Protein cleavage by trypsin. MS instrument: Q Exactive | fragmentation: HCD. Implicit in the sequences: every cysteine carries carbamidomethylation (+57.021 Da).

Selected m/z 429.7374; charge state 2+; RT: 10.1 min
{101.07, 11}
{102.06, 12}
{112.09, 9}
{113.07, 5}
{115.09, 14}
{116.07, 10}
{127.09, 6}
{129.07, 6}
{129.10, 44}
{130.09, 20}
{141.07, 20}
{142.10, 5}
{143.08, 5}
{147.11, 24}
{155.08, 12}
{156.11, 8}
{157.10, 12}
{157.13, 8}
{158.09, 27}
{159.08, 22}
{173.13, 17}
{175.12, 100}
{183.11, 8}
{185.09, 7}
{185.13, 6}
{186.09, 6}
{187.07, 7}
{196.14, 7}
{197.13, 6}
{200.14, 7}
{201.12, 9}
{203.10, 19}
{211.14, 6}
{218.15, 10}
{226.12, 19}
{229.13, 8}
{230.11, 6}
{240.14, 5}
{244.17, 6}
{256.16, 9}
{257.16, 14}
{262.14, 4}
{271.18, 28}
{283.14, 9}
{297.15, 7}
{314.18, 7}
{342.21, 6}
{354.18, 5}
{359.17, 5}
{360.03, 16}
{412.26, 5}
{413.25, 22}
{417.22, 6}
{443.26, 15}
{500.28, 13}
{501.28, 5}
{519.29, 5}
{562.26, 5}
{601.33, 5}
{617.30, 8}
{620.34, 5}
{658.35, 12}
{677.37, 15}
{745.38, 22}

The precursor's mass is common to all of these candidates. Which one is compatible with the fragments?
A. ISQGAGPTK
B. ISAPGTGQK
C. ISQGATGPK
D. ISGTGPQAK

Option D: ISGTGPQAK. A count of matched b and y ions gives 4 for A, 4 for B, 5 for C and 8 for D.

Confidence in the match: 99%
Peak identities:
101.07,Q immonium
129.10,y1-H2O
130.09,y1-NH3
147.11,y1
173.13,a2
183.11,b2-H2O
200.14,y2-H2O
201.12,b2
218.15,y2
240.14,b3-H2O
283.14,int GPQ
297.15,int PQA
354.18,int GPQA
443.26,y4
500.28,y5
601.33,y6
658.35,y7
745.38,y8